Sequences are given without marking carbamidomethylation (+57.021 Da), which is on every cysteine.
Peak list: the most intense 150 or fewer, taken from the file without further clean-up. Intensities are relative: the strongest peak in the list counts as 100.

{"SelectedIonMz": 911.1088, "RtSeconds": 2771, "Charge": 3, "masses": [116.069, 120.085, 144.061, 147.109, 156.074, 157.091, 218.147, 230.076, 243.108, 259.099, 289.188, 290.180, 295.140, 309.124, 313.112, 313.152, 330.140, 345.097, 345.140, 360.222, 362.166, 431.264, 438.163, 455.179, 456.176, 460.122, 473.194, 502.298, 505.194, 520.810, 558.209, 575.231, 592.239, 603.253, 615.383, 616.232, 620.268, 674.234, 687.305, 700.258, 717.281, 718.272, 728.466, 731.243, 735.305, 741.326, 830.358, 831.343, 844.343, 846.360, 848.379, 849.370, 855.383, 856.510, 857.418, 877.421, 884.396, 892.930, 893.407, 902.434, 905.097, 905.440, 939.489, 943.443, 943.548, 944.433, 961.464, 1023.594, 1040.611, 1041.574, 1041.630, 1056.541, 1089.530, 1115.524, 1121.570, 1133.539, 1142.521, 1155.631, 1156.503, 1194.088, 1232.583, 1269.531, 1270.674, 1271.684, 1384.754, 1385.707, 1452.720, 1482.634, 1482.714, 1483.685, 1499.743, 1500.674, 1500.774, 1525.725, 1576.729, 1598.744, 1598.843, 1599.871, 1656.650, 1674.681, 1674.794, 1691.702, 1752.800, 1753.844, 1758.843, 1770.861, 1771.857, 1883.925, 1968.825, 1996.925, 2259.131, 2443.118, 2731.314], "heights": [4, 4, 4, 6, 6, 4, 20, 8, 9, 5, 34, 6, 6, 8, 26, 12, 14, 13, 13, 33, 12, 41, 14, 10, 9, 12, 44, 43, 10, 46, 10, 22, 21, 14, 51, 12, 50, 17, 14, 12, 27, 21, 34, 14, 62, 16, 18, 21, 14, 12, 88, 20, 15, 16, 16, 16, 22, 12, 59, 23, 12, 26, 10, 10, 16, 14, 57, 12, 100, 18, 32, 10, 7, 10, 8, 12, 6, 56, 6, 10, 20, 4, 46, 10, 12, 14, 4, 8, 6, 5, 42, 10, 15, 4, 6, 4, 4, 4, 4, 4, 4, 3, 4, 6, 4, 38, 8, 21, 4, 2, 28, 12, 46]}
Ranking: {"[+42.0106]-TSNQFDLLGDVDNDDPSQLLAAAAAK": "confident, 99%"}
Calculated monoisotopic mass: 2730.2984 Da
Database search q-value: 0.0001
Fragment matches: a1 = 116.069; y2 = 218.147; internal-DN = 230.076; internal-NQ = 243.108; y3 = 289.188; internal-PSQ-H2O = 295.140; internal-PSQ = 313.152; internal-SNQ = 330.140; b3 = 345.140; y4 = 360.222; y5 = 431.264; b4-H2O = 455.179; b4-NH3 = 456.176; b4 = 473.194; y6 = 502.298; y11²⁺ = 520.810; y7 = 615.383; b5 = 620.268; b6-H2O = 717.281; b6-NH3 = 718.272; y8 = 728.466; b6 = 735.305; b7-H2O = 830.358; b7-NH3 = 831.343; b7 = 848.379; y9 = 856.510; y17²⁺ = 857.418; y18-NH3²⁺ = 877.421; precursor-H2O³⁺ = 905.097; precursor-NH3³⁺ = 905.440; b8-H2O = 943.443; y10 = 943.548; b8-NH3 = 944.433; b8 = 961.464; y11-NH3 = 1023.594; y11 = 1040.611; y21²⁺ = 1056.541; y22-NH3²⁺ = 1121.570; y12 = 1155.631; y23²⁺ = 1194.088; b11 = 1232.583; y13 = 1270.674; y13 isotope = 1271.684; y15-NH3 = 1482.714; y15 = 1499.743; b15-NH3 = 1674.681; b15 = 1691.702; y18-NH3 = 1753.844; y18 = 1770.861; y18 isotope = 1771.857; y19 = 1883.925; y22 = 2259.131; b23 = 2443.118; precursor = 2731.314

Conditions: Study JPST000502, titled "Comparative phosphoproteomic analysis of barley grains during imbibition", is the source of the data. Embryos from imbibed half-grains were extracted in 8 M urea, digested with Lys-C and trypsin, and SDB-XC desalted. Phosphopeptides were enriched by HAMMOC titania tips and analysed by LC-MS/MS on a TripleTOF 5600. Conditions of this sample: organism: Hordeum vulgare; strain: Golden Promise; material: embryo; extract: phosphopeptide enrichment (HAMMOC, titania). Enzyme used for proteolysis: trypsin. Spectra were acquired on TripleTOF 5600.